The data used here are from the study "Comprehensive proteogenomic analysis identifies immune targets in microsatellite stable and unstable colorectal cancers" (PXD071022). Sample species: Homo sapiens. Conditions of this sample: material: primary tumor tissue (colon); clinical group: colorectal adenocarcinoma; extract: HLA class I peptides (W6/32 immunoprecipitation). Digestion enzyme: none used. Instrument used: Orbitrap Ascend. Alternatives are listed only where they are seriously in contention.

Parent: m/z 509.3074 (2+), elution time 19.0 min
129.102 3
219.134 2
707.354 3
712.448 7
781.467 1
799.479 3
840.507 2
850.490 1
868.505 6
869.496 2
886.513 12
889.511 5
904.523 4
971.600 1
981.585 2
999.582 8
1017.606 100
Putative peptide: KKRLADSSL, strong, 95%; else KEIKGRSSL, very weak, 5%
Elemental formula: C43H80N14O14
Matched intensity: 83%
Cleavages seen: 4 of 8
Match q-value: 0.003
Organism: Homo sapiens
Neutral mass: 1016.600 Da
Fragment ions under the best match: y2 = 219.134, b6 = 712.448, b7-H2O = 781.467, b7 = 799.479, b8-H2O = 868.505, b8 = 886.513, y8 = 889.511, parent = 1017.606